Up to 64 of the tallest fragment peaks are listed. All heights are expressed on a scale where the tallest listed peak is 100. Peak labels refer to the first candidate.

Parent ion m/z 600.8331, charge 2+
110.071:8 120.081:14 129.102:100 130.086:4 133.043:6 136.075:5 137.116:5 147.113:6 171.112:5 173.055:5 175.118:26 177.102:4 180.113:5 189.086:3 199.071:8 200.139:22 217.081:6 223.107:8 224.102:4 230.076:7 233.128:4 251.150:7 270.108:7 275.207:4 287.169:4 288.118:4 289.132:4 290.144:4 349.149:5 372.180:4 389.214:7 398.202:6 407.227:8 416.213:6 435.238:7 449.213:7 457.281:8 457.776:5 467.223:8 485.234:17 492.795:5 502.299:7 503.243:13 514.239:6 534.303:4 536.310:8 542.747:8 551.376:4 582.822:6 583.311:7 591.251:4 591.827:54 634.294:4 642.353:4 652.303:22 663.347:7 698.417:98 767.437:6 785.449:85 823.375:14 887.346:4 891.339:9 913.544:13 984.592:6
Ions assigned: 175.118 (y_1) | 189.086 (a_2) | 199.071 (b_2-H2O) | 200.139 (AK internal) | 217.081 (b_2) | 270.108 (b_3-H2O) | 287.169 (SAK internal) | 288.118 (b_3) | 290.144 (y_2) | 389.214 (y_3) | 398.202 (b_4-H2O) | 416.213 (b_4) | 457.281 (y_8++) | 485.234 (b_5-H2O) | 492.795 (y_9++) | 502.299 (y_4) | 503.243 (b_5) | 536.310 (y_10++) | 591.827 (p-H2O++) | 698.417 (y_6) | 767.437 (y_7-H2O) | 785.449 (y_7) | 913.544 (y_8)
Candidate: ESAKSPVIVDR
Confidence in the match: near certain
Modifications: none
Molecular formula: C51H89N15O18
Species: Homo sapiens

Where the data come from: The origin of the sample is Homo sapiens. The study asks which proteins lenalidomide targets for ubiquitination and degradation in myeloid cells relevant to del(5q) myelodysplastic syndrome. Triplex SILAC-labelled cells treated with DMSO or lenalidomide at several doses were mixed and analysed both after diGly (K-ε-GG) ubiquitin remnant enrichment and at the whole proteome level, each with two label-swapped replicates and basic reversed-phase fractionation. Sample details: extract: whole proteome; method: triplex SILAC (light/medium/heavy), basic reversed-phase fractionation, Q Exactive; silac mix: light lenalidomide 1 uM, medium lenalidomide 10 uM, heavy DMSO; fraction: 10. Proteins were proteolysed with trypsin. Fragmentation method: HCD.